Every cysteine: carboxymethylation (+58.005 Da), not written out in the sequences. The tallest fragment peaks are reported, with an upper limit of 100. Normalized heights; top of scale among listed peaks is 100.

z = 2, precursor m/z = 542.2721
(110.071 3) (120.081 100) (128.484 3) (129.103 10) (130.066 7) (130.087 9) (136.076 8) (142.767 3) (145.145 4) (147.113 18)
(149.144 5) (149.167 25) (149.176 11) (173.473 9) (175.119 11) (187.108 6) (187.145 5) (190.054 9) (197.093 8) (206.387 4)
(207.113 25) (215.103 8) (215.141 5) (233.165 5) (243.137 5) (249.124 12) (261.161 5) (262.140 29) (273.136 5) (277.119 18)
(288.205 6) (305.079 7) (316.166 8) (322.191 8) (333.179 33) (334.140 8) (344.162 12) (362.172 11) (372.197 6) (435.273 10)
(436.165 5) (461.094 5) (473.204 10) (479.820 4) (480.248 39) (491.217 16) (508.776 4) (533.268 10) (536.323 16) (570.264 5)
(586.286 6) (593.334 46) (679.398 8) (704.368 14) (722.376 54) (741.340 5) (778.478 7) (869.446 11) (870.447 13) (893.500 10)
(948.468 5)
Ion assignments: imm(F) = 120.081 | y(6) = 722.376 | y(5) = 593.334 | y(4) = 480.248 | y(3) = 333.179 | y(2) = 262.140 | FE internal = 277.119 | y(1) = 147.113 | b(4) = 491.217 | y(6)-H2O = 704.368 | FE-CO internal = 249.124 | b(3)-H2O = 344.162 | y(7) = 869.446 | b(3) = 362.172 | precursor-H2O++ = 533.268 | y(1)-H2O = 129.103 | b(4)-H2O = 473.204 | y(1)-NH3 = 130.087 | b(2)-H2O = 197.093 | b(2) = 215.103 | FAD internal = 334.140 | b(5)-H2O = 586.286 | a(2) = 187.108 | EL internal = 243.137 | EL-CO internal = 215.141 | LF internal = 261.161 | LF-CO internal = 233.165
Likeliest peptide: [+27.9949]-VSFELFADK (prob. 85%) or something unlisted (prob. 15%)
Elemental formula: C51H74N10O16 | Calculated monoisotopic mass: 1082.5284 Da | Precursor error: +1.1 ppm | Intensity explained: 65% | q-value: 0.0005 | Precursor neutral mass: 1082.530 Da | Order taken from the database: V1-S2

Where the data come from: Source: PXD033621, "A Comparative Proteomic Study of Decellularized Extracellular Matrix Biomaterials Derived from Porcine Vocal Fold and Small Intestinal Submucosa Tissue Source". The sample derives from Sus scrofa. Sample details: material: vocal fold; treatment: decellularized. Cleavage enzyme: trypsin. Acquisition instrument: Orbitrap Fusion.